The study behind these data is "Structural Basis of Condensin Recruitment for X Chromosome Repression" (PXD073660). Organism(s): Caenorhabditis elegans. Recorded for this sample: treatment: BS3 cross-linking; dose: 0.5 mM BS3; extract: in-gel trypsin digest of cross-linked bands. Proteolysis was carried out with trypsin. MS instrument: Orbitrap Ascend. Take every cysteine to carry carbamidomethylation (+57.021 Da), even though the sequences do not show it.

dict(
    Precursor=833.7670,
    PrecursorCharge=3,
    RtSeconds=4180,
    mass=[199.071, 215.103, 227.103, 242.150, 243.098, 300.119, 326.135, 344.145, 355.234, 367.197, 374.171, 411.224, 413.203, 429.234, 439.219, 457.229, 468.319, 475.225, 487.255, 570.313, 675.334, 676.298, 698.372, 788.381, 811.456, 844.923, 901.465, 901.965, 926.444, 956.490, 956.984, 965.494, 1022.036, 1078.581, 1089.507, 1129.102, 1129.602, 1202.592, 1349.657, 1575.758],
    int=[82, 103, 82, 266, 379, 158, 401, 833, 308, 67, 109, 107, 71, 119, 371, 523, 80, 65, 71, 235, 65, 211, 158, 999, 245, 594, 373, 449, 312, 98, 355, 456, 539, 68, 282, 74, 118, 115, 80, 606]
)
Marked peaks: 475.225 = y4, 676.298 = y6, 926.444 = y8, 1089.507 = y9, 1202.592 = y10, 1349.657 = y11, 675.334 = y11++, 1575.758 = y13, 788.381 = y13++, 844.923 = y14++, 901.465 = y15++, 965.494 = y16++, 1022.036 = y17++, 1078.581 = y18++, 1129.102 = y19++, 243.098 = b2, 344.145 = b3, 457.229 = b4, 570.313 = b5, 698.372 = b6, 811.456 = b7, 956.490 = y16-H2O++, 956.984 = y16-NH3++, 326.135 = b3-H2O, 439.219 = b4-H2O, 215.103 = a2, 429.234 = a4, 227.103 = internal PE, 242.150 = internal IQ, 355.234 = internal IIQ, 374.171 = internal PEF, 468.319 = internal IIQL, 487.255 = internal LPEF, 901.965 = y15++ iso1, 1129.602 = y19++ iso1
Assignment: (+26)-TDTIIQLLPEFLYHLSNGNER
Confidence: 85%
Theoretical neutral mass: 2498.2805 Da
Share of listed intensity explained: 95%
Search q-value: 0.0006
Protein: Condensin complex subunit 1 (dpy-28, Q9U2M1)
Protein positions: 1268-1288
Stretches of unproven order: T1-D2, P9-E10, H14-L15, S16-N17, G18-R21